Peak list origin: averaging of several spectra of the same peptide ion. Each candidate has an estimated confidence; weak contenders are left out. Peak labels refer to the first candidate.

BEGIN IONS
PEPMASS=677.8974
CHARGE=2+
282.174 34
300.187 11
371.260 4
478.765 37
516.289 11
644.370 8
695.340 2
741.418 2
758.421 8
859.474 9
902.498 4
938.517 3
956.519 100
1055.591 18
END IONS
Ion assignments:
282.174	b3-H2O
300.187	b3
478.765	y8++
516.289	y4
758.421	y6
859.474	y7
938.517	y8-H2O
956.519	y8
1055.591	y9
Likeliest peptide: VTVVPTNKPMIR
Confidence: 99%
Modifications: none | Chemical formula: C60H107N17O16S | Share of listed intensity explained: 92% | Bond coverage: 5 of 11

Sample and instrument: Taxon: Zea mays. Precursor fragmentation: CID.